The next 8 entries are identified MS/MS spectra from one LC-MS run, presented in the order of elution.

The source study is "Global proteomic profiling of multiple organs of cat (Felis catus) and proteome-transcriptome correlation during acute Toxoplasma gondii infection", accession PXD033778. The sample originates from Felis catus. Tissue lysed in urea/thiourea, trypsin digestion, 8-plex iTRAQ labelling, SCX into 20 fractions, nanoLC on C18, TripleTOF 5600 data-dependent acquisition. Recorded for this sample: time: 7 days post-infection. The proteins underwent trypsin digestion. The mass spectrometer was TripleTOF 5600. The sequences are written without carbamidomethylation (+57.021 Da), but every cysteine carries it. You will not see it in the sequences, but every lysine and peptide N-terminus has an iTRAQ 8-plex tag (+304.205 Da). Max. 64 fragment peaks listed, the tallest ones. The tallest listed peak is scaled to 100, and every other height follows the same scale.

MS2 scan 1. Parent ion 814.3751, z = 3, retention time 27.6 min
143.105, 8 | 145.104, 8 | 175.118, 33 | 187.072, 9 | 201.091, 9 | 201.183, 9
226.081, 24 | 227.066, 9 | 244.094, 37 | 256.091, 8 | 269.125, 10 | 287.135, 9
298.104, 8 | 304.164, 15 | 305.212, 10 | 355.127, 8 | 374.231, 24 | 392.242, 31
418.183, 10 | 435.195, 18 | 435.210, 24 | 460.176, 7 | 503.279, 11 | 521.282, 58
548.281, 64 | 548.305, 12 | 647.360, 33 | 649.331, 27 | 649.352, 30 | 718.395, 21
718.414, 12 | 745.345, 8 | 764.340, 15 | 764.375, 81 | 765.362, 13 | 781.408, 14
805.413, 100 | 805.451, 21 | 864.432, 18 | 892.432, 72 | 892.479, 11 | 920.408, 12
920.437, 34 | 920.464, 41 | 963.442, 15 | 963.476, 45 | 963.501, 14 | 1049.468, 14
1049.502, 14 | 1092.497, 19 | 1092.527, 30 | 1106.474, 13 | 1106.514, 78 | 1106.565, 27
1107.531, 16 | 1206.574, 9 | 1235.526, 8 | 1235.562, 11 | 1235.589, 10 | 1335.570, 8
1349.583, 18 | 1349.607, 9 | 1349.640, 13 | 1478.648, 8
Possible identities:
#1 SEQDQAENEGEDSAVLMER | 99%
Peak identities: 175.118 y(1), 187.072 internal-EG, 244.094 internal-QD, 287.135 y(2)-NH3, 304.164 y(2), 305.212 intact tag, 392.242 b(1), 418.183 y(3)-NH3, 435.195 y(3), 503.279 b(2)-H2O, 521.282 b(2), 548.281 y(4), 647.360 y(5), 649.352 b(3), 718.395 y(6), 764.375 b(4), 805.413 y(7), 892.432 b(5), 920.464 y(8), 963.476 b(6), 1049.502 y(9), 1092.497 b(7), 1106.514 y(10), 1206.574 b(8), 1235.562 y(11), 1349.607 y(12), 1478.648 y(13)

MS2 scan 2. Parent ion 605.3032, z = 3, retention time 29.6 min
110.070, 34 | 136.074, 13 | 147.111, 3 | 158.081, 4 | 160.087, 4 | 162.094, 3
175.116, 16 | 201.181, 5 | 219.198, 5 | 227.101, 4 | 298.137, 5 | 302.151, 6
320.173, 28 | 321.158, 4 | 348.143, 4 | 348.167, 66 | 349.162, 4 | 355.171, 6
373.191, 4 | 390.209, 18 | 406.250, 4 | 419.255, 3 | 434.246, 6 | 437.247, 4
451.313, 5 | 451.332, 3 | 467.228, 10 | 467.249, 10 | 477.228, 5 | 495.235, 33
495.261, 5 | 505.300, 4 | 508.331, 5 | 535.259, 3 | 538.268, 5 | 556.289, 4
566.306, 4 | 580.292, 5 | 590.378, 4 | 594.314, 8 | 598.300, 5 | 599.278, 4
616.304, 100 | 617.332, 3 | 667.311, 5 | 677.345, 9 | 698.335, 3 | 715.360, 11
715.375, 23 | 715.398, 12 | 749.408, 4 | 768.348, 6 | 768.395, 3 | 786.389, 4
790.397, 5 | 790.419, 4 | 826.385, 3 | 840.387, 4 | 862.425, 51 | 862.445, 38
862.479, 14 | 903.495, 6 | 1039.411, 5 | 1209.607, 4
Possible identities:
#1 TLDNNLATEAYER | 90%
Peak identities: 136.074 imm(Y), 175.116 y(1), 467.228 y(3), 538.268 y(4), 667.311 y(5), 768.348 y(6), 862.445 b(5)

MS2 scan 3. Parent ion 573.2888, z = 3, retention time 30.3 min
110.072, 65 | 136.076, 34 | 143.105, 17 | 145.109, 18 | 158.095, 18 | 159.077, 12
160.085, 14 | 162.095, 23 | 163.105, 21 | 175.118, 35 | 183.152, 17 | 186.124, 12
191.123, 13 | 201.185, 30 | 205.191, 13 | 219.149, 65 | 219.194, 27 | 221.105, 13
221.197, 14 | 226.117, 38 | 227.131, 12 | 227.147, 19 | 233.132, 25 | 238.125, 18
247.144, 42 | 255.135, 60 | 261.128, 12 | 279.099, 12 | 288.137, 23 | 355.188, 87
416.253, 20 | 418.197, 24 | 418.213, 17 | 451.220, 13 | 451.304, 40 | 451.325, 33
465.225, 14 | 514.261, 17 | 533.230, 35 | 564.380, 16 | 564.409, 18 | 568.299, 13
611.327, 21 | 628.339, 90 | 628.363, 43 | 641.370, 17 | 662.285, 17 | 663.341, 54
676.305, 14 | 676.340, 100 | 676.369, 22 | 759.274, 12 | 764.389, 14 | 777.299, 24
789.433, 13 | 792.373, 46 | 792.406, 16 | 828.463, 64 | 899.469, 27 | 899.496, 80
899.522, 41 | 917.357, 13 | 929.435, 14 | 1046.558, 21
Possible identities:
#1 WGDEHIPGSPYR | 90%
Peak identities: 110.072 imm(H), 136.076 imm(Y), 158.095 y(1)-NH3, 175.118 y(1), 418.213 y(3)-NH3, 465.225 b(5) 2+, 663.341 b(3), 676.340 y(6), 764.389 a(4), 789.433 y(7), 792.373 b(4), 929.435 b(5)

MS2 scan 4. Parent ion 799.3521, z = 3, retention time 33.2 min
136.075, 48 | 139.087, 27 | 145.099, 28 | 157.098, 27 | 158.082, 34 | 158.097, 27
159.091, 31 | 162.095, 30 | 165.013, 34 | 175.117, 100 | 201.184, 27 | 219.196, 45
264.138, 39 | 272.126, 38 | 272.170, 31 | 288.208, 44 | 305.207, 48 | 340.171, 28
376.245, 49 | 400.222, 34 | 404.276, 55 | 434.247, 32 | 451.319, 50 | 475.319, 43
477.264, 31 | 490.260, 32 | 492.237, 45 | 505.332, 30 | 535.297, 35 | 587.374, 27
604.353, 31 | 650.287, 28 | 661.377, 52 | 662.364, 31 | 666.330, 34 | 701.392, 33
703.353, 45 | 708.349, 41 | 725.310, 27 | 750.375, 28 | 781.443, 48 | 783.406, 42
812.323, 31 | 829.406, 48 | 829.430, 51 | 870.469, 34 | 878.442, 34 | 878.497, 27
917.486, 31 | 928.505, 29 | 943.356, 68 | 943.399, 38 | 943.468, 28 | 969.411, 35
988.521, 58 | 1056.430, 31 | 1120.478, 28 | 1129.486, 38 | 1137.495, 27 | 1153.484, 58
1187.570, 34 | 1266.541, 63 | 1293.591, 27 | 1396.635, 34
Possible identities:
#1 ETMCSSENPIMSQCFDR | 90%
Peak identities: 175.117 y(1), 434.247 b(1), 535.297 b(2), 666.330 b(3), 725.310 y(5), 812.323 y(6), 943.356 y(7), 1056.430 y(8), 1129.486 b(7), 1153.484 y(9)

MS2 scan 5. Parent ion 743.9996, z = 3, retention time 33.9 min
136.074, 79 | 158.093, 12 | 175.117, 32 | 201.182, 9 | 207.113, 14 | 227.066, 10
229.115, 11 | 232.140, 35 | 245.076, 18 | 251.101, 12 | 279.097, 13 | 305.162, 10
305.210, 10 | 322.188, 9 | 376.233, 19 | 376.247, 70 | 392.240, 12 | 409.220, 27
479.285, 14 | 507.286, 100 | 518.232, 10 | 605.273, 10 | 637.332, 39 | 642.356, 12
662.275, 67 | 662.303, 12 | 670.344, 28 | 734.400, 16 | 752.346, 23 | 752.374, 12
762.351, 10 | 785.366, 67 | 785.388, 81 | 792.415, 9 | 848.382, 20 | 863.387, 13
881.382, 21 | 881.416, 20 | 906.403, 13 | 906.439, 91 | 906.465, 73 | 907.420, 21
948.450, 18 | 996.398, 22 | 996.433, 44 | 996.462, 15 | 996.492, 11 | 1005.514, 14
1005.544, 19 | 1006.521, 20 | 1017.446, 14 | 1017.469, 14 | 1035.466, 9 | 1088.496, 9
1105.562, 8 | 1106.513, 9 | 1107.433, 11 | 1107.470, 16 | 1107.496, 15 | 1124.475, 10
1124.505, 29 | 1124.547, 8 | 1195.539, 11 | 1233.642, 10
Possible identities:
#1 AMYDYSAQDEDEVSFR | 99%
Peak identities: 136.074 imm(Y), 158.093 y(1)-NH3, 175.117 y(1), 227.066 internal-DE-H2O, 245.076 internal-DE, 251.101 internal-YS, 279.097 internal-YD, 305.162 y(2)-NH3, 305.210 intact tag, 322.188 y(2), 376.247 b(1), 409.220 y(3), 507.286 b(2), 637.332 y(5), 642.356 a(3), 670.344 b(3), 752.346 y(6), 785.388 b(4), 863.387 y(7)-H2O, 881.416 y(7), 948.450 b(5), 996.433 y(8), 1017.469 b(6)-H2O, 1035.466 b(6), 1088.496 b(7)-H2O, 1106.513 b(7), 1107.470 y(9)-NH3, 1124.475 y(9), 1195.539 y(10)

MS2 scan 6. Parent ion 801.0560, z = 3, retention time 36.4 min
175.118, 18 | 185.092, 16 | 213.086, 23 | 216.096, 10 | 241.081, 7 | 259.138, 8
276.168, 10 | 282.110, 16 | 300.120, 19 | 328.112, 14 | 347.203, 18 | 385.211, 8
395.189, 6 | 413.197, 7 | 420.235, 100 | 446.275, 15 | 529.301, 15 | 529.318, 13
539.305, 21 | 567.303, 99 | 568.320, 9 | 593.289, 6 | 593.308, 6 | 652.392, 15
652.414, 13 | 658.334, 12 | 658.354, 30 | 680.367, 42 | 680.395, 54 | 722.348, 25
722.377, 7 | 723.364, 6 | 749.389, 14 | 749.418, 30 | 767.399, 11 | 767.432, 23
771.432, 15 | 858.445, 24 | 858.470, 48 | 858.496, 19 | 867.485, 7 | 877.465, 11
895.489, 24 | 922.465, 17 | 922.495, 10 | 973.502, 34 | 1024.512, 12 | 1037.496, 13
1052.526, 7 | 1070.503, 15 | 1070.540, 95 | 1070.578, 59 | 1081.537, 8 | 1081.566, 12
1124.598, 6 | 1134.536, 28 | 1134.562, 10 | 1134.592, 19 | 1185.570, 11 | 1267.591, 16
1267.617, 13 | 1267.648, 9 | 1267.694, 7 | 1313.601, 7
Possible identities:
#1 DFLSQEGADPDSIEM[+15.9949]VATR | 99%
Peak identities: 175.118 y(1), 185.092 internal-DP-CO, 213.086 internal-DP, 216.096 internal-SQ, 259.138 y(2)-NH3, 276.168 y(2), 282.110 internal-PDS-H2O, 300.120 internal-PDS, 328.112 internal-DPD, 347.203 y(3), 420.235 b(1), 446.275 y(4), 539.305 a(2), 567.303 b(2), 593.308 y(5), 652.392 a(3), 658.354 y(6)-CH4SO, 680.395 b(3), 722.348 y(6), 749.418 b(4)-H2O, 767.432 b(4), 771.432 y(7)-CH4SO, 858.470 y(8)-CH4SO, 867.485 a(5), 877.465 b(5)-H2O, 895.489 b(5), 922.465 y(8), 1024.512 b(6), 1037.496 y(9), 1070.540 y(10)-CH4SO, 1081.537 b(7), 1134.536 y(10), 1134.562 b(8)-H2O, 1185.570 y(11)-CH4SO, 1267.617 b(9)

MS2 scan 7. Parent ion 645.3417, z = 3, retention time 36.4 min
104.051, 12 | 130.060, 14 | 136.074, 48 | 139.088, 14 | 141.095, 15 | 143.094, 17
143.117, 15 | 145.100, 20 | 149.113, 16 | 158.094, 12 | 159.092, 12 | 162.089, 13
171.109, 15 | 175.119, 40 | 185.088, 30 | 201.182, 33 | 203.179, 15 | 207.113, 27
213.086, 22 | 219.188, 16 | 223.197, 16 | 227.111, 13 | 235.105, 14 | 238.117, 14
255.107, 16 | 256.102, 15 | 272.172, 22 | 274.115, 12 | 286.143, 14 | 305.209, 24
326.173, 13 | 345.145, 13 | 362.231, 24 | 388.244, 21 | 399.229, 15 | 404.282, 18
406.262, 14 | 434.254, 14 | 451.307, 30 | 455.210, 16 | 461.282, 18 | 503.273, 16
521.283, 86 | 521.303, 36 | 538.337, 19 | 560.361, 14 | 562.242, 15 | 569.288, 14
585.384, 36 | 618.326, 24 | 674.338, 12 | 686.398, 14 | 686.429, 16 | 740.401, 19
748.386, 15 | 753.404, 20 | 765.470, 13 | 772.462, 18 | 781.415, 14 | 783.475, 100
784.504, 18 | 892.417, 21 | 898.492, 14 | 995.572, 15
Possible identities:
#1 TDPYASPDPTSLLPR | 99%
Peak identities: 136.074 imm(Y), 158.094 y(1)-NH3, 175.119 y(1), 272.172 y(2), 286.143 internal-PTS, 406.262 b(1), 503.273 b(2)-H2O, 521.283 b(2), 686.429 y(6), 765.470 y(7)-H2O, 781.415 b(4), 783.475 y(7), 898.492 y(8)

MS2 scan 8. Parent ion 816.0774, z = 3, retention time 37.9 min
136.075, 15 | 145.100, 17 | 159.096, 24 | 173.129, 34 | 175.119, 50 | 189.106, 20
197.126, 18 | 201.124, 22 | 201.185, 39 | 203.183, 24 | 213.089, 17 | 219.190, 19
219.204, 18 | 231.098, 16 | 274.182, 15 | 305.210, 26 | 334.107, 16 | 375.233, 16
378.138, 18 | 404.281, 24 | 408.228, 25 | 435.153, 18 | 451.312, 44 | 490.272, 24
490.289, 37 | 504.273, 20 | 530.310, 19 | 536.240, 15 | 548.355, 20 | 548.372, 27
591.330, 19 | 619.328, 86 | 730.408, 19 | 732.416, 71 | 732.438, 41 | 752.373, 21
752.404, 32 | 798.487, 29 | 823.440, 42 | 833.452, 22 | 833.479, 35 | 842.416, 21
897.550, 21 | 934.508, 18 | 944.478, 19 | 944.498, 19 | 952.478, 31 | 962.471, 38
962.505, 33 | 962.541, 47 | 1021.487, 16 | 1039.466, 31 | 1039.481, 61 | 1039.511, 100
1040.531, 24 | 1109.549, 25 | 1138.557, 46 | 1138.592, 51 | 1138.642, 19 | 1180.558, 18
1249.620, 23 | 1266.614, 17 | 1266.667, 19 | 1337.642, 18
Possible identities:
#1 GQELTEM[+15.9949]AQVSEAFTETVR | 99%
Peak identities: 173.129 internal-TV-CO, 175.119 y(1), 201.124 internal-TV, 231.098 internal-TE, 274.182 y(2), 305.210 intact tag, 375.233 y(3), 490.289 b(2), 504.273 y(4), 591.330 a(3), 619.328 b(3), 732.416 b(4), 752.404 y(6), 823.440 y(7), 833.479 b(5), 934.508 a(6), 944.498 b(6)-H2O, 952.478 y(8), 962.505 b(6), 1021.487 y(9)-H2O, 1039.511 y(9), 1109.549 b(7), 1138.557 y(10), 1249.620 y(11)-NH3, 1266.614 y(11)